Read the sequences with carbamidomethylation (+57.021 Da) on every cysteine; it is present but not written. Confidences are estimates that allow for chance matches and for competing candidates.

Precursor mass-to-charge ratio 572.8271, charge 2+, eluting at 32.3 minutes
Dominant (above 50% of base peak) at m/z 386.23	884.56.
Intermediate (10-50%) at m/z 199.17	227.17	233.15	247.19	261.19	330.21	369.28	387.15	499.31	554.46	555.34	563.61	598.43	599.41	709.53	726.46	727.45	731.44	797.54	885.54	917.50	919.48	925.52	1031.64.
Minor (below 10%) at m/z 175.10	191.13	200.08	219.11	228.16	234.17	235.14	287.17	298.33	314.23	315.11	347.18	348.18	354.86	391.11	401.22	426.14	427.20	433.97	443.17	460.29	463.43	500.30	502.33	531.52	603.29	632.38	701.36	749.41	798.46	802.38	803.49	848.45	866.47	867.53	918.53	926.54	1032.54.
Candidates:
1. LFSAQVIPNR: confident, 99%
Modifications: none | Theoretical neutral mass: 1143.6400 Da | Bonds covered: 8 of 9 | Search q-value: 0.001 | Neutral mass: 1143.640 Da | Order not shown by the fragments: P8-N9
Matched peaks: y1 = 175.10; y3 = 386.23; y4 = 499.31; y5 = 598.43; y6 = 726.46; y7 = 797.54; y8 = 884.56; y9 = 1031.64; b2 = 261.19; b3 = 348.18; y3-NH3 = 369.28; y6-NH3 = 709.53; y8-H2O = 866.47; b3-H2O = 330.21; b4-H2O = 401.22; a2 = 233.15; y3 13C = 387.15; y4 13C = 500.30; y5 13C = 599.41; y6 13C = 727.45; y7 13C = 798.46; y8 13C = 885.54; y9 13C = 1032.54

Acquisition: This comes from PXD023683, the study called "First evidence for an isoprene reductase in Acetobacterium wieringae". Sample details: organism: enrichment culture (Acetobacterium wieringae and Comamonas sp.); material: cells; medium: H2/bicarbonate minimal medium; treatment: isoprene; time: 10 days. Enzyme: trypsin. The fragmentation method was HCD, and the measurements were made on Orbitrap Fusion Lumos. Fragment masses are of low resolution, good to about 0.5 m/z.